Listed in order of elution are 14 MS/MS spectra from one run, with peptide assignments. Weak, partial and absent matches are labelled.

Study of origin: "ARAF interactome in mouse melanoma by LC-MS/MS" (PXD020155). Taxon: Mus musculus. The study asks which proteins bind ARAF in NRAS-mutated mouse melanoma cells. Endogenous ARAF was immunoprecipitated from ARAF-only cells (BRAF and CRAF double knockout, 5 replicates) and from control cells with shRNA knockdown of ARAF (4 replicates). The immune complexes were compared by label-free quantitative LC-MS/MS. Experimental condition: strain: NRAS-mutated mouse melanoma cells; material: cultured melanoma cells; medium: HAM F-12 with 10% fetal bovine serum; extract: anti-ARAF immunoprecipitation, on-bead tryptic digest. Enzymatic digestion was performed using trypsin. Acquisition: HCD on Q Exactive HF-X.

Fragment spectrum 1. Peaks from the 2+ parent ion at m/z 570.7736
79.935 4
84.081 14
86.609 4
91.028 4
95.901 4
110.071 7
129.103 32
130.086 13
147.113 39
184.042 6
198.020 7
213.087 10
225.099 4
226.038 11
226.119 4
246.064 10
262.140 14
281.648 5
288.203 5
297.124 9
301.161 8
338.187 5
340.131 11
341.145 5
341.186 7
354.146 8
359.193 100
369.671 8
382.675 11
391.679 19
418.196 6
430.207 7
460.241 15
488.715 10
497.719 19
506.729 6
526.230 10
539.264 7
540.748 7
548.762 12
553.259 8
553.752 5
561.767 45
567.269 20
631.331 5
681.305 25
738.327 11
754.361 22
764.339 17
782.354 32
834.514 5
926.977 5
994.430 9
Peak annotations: 84.081 [immonium K-17], 110.071 [immonium H], 129.103 [y1-18], 130.086 [y1-17], 147.113 [y1], 213.087 [int PD], 262.140 [y2], 301.161 [b3], 341.186 [y3-18], 359.193 [y3], 382.675 [b7-18^2], 391.679 [b7^2], 430.207 [b4], 460.241 [y4], 488.715 [b9-18^2], 497.719 [b9^2], 561.767 [precursor-18^2], 567.269 [b5], 681.305 [b6], 754.361 [a7], 764.339 [b7-18], 782.354 [b7], 994.430 [b9]
Best match: SGREHNTPDK
Confidence: 99%
Lower-ranked matches: none in contention
Mods: none; Backbone bonds with an ion: 7 of 9; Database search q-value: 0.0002; Protein: HECT domain E3 ubiquitin protein ligase 4 (Hectd4, E9Q2E4); Residues: 1164-1173; Species: Mus musculus

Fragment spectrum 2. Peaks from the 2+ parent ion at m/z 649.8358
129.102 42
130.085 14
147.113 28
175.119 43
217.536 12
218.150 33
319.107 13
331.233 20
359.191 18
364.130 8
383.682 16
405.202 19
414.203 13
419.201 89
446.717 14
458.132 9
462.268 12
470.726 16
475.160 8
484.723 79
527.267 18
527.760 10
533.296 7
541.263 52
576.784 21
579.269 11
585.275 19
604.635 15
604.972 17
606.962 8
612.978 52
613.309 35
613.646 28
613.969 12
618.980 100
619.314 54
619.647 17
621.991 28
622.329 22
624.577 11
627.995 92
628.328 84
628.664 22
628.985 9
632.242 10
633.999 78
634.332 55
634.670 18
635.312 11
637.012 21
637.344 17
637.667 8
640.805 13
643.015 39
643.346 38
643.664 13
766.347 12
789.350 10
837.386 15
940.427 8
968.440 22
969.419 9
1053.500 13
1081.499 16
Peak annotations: 129.102 [y1-18], 130.085 [y1-17], 147.113 [y1], 218.150 [y2], 331.233 [y3], 383.682 [b7^2], 419.201 [b8^2], 462.268 [y4], 484.723 [b9^2], 541.263 [b10^2], 576.784 [b11^2], 766.347 [b7], 837.386 [b8], 968.440 [b9]
Best match: GGQTREHAMLAK
Confidence: 90%
Lower-ranked matches: none in contention
Mods: none; Backbone bonds with an ion: 5 of 11; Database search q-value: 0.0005

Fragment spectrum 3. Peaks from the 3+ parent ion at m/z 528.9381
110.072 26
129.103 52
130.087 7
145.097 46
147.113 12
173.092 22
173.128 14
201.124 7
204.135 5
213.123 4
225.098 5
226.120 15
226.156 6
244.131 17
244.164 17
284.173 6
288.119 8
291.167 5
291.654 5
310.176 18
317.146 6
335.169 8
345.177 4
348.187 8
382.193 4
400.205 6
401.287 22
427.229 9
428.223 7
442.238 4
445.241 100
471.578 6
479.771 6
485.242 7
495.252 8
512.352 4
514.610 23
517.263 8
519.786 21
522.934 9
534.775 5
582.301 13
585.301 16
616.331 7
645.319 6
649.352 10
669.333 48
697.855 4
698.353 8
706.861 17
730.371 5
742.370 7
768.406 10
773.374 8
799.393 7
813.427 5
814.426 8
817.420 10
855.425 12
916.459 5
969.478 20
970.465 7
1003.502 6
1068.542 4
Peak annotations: 110.072 [immonium H], 129.103 [y1-18], 130.087 [y1-17], 147.113 [y1], 204.135 [y2], 291.167 [y3], 428.223 [b7^2], 485.242 [b8^2], 517.263 [y5], 522.934 [precursor-18^3], 534.775 [b9^2], 616.331 [y6], 669.333 [y12-17^2], 730.371 [y7], 855.425 [b7], 969.478 [b8], 1068.542 [b9]
Best match: ETLHLFNNVEPSGK
Confidence: 90%
Lower-ranked matches: none in contention
Mods: none; Backbone bonds with an ion: 6 of 13; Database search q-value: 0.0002; Protein: SCL-interrupting locus protein homolog (Stil, Q60988); Residues: 324-337; Species: Mus musculus

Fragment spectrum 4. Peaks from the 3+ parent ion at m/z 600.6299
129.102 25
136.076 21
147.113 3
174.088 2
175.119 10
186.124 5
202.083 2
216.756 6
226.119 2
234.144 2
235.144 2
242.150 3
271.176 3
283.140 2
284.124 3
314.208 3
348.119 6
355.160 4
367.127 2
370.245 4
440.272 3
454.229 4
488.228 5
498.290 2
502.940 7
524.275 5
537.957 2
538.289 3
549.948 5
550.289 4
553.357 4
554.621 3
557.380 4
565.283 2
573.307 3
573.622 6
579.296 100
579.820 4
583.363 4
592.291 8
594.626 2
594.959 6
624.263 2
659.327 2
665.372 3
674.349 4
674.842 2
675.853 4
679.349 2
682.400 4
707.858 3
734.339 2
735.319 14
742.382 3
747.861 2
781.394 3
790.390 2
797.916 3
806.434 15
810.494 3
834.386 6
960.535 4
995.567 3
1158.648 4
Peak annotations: 175.119 [y1], 202.083 [a2], 284.124 [y5^2], 454.229 [b9^2], 524.275 [y16^3], 565.283 [y11-17^2], 579.296 [precursor-64^3], 579.820 [b12-18^2], 594.626 [precursor-18^3], 594.959 [precursor-17^3], 624.263 [y6], 659.327 [y7-64], 674.349 [b15^2], 679.349 [y14^2], 707.858 [y15^2], 747.861 [b16^2]
Best match: NDRGPGGPRGIVGGGM(+15.99)MR
Confidence: 70%
Lower-ranked matches: NDRGPGGPRGIVGGGMM(+15.99)R (15%)
Localization is not certain.
Protein: Ras GTPase-activating protein-binding protein 2 (G3bp2, P97379); Residues: 430-447; Species: Mus musculus

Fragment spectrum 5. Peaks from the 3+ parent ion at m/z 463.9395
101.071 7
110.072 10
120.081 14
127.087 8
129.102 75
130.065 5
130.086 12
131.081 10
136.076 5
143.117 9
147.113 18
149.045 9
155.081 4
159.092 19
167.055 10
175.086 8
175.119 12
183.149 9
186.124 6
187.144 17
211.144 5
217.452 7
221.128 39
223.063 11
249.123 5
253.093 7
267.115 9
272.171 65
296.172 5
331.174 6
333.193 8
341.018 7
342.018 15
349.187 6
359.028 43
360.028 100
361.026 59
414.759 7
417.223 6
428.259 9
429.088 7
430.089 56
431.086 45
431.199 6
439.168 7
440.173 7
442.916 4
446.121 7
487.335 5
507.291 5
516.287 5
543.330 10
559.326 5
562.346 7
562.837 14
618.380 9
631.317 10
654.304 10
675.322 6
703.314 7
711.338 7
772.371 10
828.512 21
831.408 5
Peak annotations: 101.071 [immonium Q], 120.081 [immonium F], 129.102 [y1-18], 130.086 [y1-17], 147.113 [y1], 221.128 [a2], 249.123 [b2], 349.187 [a3], 414.759 [y7^2], 487.335 [y4], 562.837 [y10-17^2], 618.380 [y5], 828.512 [y7]
Best match: TFQGKPIMARIK
Confidence: 90%
Lower-ranked matches: none in contention
Mods: none; Backbone bonds with an ion: 5 of 11; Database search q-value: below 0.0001; Protein: La-related protein 4 (Larp4, Q8BWW4); Residues: 257-268; Species: Mus musculus

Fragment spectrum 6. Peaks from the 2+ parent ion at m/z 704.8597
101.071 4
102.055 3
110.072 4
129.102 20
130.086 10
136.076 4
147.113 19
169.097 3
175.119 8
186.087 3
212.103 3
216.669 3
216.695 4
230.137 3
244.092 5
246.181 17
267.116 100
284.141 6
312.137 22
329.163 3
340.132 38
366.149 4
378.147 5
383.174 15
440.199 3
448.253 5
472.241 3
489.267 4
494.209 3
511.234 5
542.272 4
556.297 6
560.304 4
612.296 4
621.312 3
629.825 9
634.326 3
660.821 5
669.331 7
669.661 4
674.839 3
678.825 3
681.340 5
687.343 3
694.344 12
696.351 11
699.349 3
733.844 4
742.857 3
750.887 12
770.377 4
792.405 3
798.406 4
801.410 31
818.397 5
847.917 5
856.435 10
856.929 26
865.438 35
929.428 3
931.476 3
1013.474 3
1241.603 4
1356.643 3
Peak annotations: 102.055 [immonium E], 110.072 [immonium H], 136.076 [immonium Y], 169.097 [b2], 175.119 [y1], 542.272 [y4], 556.297 [y8^2], 612.296 [y9-17^2], 660.821 [y10-17^2], 681.340 [y5-17], 696.351 [precursor-17^2]
Best match: APEYLHRFYGR
Confidence: 90%
Lower-ranked matches: none in contention
Mods: none; Backbone bonds with an ion: 4 of 10; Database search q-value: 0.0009; Protein: Ras GTPase-activating protein-binding protein 2 (G3bp2, P97379); Residues: 26-36; Species: Mus musculus

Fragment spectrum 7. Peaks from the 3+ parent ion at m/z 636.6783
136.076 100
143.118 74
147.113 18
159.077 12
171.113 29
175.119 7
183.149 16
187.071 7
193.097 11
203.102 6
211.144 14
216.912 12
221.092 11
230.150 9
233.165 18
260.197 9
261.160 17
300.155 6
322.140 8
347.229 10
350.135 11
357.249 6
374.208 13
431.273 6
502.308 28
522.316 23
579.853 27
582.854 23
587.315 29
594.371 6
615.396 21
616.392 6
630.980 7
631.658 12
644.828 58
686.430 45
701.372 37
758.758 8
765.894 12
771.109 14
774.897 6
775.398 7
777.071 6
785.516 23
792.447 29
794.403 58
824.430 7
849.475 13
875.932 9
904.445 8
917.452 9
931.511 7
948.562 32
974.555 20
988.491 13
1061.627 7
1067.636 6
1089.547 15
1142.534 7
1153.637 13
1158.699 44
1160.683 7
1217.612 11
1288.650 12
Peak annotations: 175.119 [y1], 233.165 [a2], 261.160 [b2], 522.316 [y4], 765.894 [y13-18^2], 774.897 [y13^2], 775.398 [y13^2 M+1], 824.430 [y14^2], 917.452 [b8-17], 974.555 [y8]
Best match: IFVAEMKDPQQVPIHR
Confidence: 90%
Lower-ranked matches: none in contention
Mods: none; Backbone bonds with an ion: 5 of 15; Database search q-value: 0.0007

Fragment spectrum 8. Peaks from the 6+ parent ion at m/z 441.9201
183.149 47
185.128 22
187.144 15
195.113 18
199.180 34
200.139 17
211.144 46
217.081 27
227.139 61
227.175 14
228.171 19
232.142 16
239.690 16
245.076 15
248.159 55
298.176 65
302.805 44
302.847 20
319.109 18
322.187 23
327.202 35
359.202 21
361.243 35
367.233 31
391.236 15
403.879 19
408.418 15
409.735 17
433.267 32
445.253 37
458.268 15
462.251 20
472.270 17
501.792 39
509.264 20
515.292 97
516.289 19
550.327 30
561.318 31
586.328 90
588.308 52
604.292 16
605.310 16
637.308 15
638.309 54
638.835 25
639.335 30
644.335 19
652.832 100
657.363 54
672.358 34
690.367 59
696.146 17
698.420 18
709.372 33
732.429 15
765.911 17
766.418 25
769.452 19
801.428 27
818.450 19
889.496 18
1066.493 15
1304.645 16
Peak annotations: 211.144 [b2-17], 228.171 [b2], 248.159 [y2], 361.243 [y3], 409.735 [y7^2], 445.253 [y8^2], 472.270 [y4-18], 501.792 [y9^2], 561.318 [y5], 672.358 [y6-18], 690.367 [y6], 766.418 [b13^2], 801.428 [y7-17], 818.450 [y7], 889.496 [y8]
Best match: VKPLLNSIRHEDELLAKEAELTK
Confidence: 90%
Lower-ranked matches: none in contention
Mods: none; Backbone bonds with an ion: 9 of 22; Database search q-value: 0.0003; Protein: Myosin-9 (Myh9, Q8VDD5); Residues: 834-856; Species: Mus musculus

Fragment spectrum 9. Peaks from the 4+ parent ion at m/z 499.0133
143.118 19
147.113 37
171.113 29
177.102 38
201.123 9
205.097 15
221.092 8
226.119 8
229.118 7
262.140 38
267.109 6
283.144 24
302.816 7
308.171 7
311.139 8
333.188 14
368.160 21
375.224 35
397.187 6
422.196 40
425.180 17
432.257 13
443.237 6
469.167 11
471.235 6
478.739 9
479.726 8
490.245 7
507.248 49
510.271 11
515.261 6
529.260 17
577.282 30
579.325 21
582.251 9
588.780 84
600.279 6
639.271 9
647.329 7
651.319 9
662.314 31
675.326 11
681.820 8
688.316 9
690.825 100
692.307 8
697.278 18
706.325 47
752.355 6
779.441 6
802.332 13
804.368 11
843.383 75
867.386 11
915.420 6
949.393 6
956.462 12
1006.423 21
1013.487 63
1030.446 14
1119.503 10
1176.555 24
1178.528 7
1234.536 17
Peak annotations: 226.119 [b2-17], 333.188 [y3], 432.257 [y4], 479.726 [b8^2], 529.260 [b9^2], 579.325 [y5], 651.319 [b11^2]
Best match: KNPREEGM(+15.99)VPFIFVGTR
Confidence: 90%
Lower-ranked matches: none in contention
Mods: oxidation on M8; Backbone bonds with an ion: 6 of 16; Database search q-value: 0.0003; Protein: FMR1 autosomal homolog 2 (Fxr2, A0A991EKZ2); Residues: 410-426; Species: Mus musculus
Probably mixed in: LGFYGLHESDLDK, 3+, precursor 498.58. Ions: 147.113 [y1], 171.113 [b2], 262.140 [y2], 375.224 [y3], 577.282 [y5], 706.325 [y6], 843.383 [y7], 1013.487 [y9], 1176.555 [y10]

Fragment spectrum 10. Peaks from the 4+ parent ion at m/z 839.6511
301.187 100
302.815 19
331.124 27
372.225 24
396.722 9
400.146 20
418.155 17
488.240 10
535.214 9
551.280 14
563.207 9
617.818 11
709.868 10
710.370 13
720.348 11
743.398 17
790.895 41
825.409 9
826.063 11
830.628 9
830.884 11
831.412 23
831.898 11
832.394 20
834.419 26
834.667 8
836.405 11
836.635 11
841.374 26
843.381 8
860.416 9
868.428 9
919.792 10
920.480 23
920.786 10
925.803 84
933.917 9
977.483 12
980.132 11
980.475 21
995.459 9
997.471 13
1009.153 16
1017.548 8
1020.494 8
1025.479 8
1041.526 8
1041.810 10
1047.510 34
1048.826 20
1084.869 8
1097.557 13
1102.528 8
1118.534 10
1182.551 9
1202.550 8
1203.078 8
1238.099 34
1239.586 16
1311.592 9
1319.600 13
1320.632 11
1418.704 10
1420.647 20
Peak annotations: 301.187 [y3], 331.124 [b3], 372.225 [y4], 400.146 [b4-18], 418.155 [b4], 563.207 [b5-18], 617.818 [y12^2], 709.868 [y14^2], 710.370 [y14^2 M+1], 831.412 [y24^3], 860.416 [b16^2], 925.803 [y27^3], 980.132 [y28^3], 980.475 [y28^3 M+1], 995.459 [b28^3], 1009.153 [y29^3], 1047.510 [y30^3], 1097.557 [y11], 1238.099 [y24-17^2], 1418.704 [y14]
Best match: SQDSYPVSPRPFSSPSMSPSHGMSIHSLAPGK
Confidence: 90%
Lower-ranked matches: none in contention
Mods: none; Backbone bonds with an ion: 11 of 31; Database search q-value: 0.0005; Protein: Ran-binding protein 9 (Ranbp9, P69566); Residues: 395-426; Species: Mus musculus

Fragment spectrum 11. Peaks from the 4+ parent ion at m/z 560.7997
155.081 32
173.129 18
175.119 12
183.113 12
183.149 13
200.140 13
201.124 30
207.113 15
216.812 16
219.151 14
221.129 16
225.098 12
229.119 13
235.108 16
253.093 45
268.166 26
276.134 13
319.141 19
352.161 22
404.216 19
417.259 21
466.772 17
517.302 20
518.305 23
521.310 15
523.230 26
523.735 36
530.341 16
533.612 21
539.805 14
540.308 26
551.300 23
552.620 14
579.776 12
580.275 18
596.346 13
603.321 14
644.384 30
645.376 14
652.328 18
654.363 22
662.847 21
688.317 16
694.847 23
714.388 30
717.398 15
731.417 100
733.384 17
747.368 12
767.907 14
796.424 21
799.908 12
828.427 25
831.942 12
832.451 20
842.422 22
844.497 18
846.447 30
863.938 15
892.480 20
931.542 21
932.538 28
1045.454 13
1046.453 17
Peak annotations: 155.081 [b2], 175.119 [y1], 268.166 [b3], 533.612 [y13^3], 552.620 [y14^3], 662.847 [y11-64^2], 694.847 [y11^2], 796.424 [y14-64^2], 799.908 [y13^2], 828.427 [y14^2], 831.942 [y15-64^2], 832.451 [y15-64^2 M+1], 863.938 [y15^2]
Best match: GPLVFAGPIFM(+15.99)NHREQALAR
Confidence: 90%
Lower-ranked matches: none in contention
Mods: oxidation on M11; Backbone bonds with an ion: 7 of 19; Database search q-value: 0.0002; Protein: E3 ubiquitin-protein ligase MYCBP2 (Mycbp2, Q7TPH6); Residues: 877-896; Species: Mus musculus

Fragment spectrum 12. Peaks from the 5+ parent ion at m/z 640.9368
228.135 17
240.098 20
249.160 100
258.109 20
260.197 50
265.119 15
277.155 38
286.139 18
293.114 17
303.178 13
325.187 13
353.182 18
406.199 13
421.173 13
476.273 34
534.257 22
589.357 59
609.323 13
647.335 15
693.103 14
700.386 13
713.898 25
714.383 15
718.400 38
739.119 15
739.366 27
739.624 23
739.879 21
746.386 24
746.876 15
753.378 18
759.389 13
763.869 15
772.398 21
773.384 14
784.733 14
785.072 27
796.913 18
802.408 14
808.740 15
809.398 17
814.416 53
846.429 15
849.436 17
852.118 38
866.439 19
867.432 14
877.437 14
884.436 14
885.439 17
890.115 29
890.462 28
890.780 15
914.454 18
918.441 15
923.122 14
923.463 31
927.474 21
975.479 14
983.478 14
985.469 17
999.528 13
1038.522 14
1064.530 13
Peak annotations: 249.160 [a2], 260.197 [y2], 277.155 [b2], 406.199 [b3], 421.173 [int YEQ], 476.273 [y4], 534.257 [b4], 589.357 [y5], 647.335 [b5], 700.386 [y6-18], 714.383 [b12-17^2], 718.400 [y6], 814.416 [y21^3], 849.436 [y7], 852.118 [y22^3], 1064.530 [y9]
Best match: LYEQILAENEKLKAQLHDTNMELTDLK
Confidence: 90%
Lower-ranked matches: none in contention
Mods: none; Backbone bonds with an ion: 11 of 26; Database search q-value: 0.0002; Protein: Protein phosphatase 1 regulatory subunit 12A (Ppp1r12a, Q9DBR7); Residues: 934-960; Species: Mus musculus

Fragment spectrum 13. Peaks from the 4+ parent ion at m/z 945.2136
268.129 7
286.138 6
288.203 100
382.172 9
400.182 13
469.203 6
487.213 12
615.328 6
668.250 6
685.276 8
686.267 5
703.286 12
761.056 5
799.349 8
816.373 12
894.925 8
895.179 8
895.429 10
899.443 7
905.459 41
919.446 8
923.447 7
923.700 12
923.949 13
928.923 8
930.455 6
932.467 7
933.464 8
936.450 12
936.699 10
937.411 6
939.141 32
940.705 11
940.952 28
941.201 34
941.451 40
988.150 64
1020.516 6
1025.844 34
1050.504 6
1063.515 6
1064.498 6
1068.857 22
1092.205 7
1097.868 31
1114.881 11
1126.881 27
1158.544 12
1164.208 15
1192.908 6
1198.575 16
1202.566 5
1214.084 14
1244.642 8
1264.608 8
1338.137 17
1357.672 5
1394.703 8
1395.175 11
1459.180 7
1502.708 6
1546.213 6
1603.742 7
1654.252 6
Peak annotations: 268.129 [b3-18], 286.138 [b3], 288.203 [y2], 382.172 [b4-18], 400.182 [b4], 469.203 [b5-18], 487.213 [b5], 615.328 [y10^2], 685.276 [b7-18], 686.267 [b7-17], 703.286 [b7], 799.349 [b8-17], 816.373 [b8], 905.459 [y22^3], 923.447 [y31^4], 923.700 [y31^4 M+1], 923.949 [y31^4 M+2], 939.141 [y23^3], 940.705 [precursor-18^4], 940.952 [precursor-17^4], 941.201 [precursor-17^4 M+1], 941.451 [precursor-17^4 M+2], 988.150 [y24^3], 1025.844 [y25^3], 1063.515 [b19-18^2], 1064.498 [b10], 1068.857 [y26^3], 1097.868 [y27^3], 1126.881 [y28^3], 1164.208 [b30^3], 1198.575 [y30^3], 1264.608 [y20-18^2], 1357.672 [y22^2], 1459.180 [b25-17^2]
Best match: SPTNSSEIFTPAHEENVRFIYEAWQGVERDLR
Confidence: 90%
Lower-ranked matches: none in contention
Mods: none; Backbone bonds with an ion: 12 of 31; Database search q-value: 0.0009; Protein: Mapk-regulated corepressor-interacting protein 1 (Mcrip1, Q3UGS4); Residues: 21-52; Species: Mus musculus

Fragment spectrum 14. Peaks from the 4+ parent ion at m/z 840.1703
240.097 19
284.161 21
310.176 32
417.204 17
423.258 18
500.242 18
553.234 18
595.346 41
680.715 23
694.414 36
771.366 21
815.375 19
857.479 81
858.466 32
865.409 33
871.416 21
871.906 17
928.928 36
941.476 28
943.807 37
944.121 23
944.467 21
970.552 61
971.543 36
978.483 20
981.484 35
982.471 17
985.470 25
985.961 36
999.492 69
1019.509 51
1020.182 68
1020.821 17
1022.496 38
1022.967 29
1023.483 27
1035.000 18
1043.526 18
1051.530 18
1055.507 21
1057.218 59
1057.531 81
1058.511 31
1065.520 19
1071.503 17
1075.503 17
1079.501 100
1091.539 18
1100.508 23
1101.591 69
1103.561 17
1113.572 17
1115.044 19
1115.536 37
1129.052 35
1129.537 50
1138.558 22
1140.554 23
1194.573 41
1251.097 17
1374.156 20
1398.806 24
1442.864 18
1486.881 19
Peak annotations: 284.161 [b3-18], 310.176 [y2], 417.204 [b4], 423.258 [y3], 595.346 [y5], 694.414 [y6], 857.479 [y7], 865.409 [b15^2], 970.552 [y8], 1019.509 [y25^3], 1022.496 [b17^2], 1057.218 [y26^3], 1079.501 [b18^2], 1101.591 [y9], 1129.052 [b19^2], 1194.573 [b20^2], 1251.097 [b21^2]
Best match: STLDINEMARTERPDWQNVMLYVTAIYK
Confidence: 90%
Lower-ranked matches: none in contention
Mods: none; Backbone bonds with an ion: 13 of 27; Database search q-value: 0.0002; Protein: Cytospin-A (Specc1l, Q2KN98); Residues: 1087-1114; Species: Mus musculus